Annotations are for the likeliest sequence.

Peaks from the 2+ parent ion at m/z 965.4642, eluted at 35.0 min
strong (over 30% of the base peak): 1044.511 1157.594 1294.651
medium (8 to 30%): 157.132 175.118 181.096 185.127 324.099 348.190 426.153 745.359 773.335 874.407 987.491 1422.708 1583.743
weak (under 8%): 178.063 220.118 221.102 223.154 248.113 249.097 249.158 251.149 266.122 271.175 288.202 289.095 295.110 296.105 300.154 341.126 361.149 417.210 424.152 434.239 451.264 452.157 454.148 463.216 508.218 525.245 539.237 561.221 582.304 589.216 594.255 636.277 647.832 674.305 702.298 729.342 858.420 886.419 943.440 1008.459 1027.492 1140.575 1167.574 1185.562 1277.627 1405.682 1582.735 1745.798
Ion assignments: 175.118 y1+ +R; 288.202 y2+ +I; 451.264 y3+ +Y; 582.304 y4+ +M; 745.359 y5+ +Y; 874.407 y6+ +E; 987.491 y7+ +I; 1044.511 y8+ +G; 1157.594 y9+ +I; 1294.651 y10+ +H; 647.832 y10++; 1422.708 y11+ +Q; 1582.735 y12+ +C[Carbamidomethyl]; 1745.798 y13+ +Y; 185.127 b2+ +AI; 348.190 b3+ +Y; 508.218 b4+ +C[Carbamidomethyl]; 636.277 b5+ +Q; 773.335 b6+ +H; 886.419 b7+ +I; 943.440 b8+ +G; 1185.562 b10+ +IE; 271.175 y2-NH3+; 434.239 y3-NH3+; 1027.492 y8-NH3+; 1140.575 y9-NH3+; 1277.627 y10-NH3+; 1405.682 y11-NH3+; 463.216 b8-H2O++; 157.132 a2+; 858.420 a7+; 223.154 internal HI-CO; 251.149 internal HI; 266.122 internal QH; 289.095 internal C[Carbamidomethyl]Q; 295.110 internal YM; 296.105 internal YC[Carbamidomethyl]-CO; 300.154 internal GIE; 324.099 internal YC[Carbamidomethyl]; 424.152 internal EYM; 426.153 internal C[Carbamidomethyl]QH; 452.157 internal YC[Carbamidomethyl]Q; 539.237 internal C[Carbamidomethyl]QHI; 589.216 internal YC[Carbamidomethyl]QH; 1583.743 y12+ 13C
Leading candidate: AIYC[Carbamidomethyl]QHIGIEYMYIR [near certain, 99%]
Modifications: carbamidomethylation on C4
Monoisotopic mass: 1928.9277 Da
Error: -7.2 ppm
Share of listed intensity explained: 86%
Cleavages seen: 13 of 14
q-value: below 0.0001
Species: Flavobacterium johnsoniae
Observed mass: 1928.914 Da
Residues whose order the peaks leave open: A1-I2

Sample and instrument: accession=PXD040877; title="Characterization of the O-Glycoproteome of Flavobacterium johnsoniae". Material from Flavobacterium johnsoniae UW101 was analysed. Recorded for this sample: strain: UW101; material: soluble fraction; extract: SDS-PAGE gel bands, trypsin digest. The proteins were cleaved with trypsin. For these measurements the instrument was Orbitrap Fusion Lumos.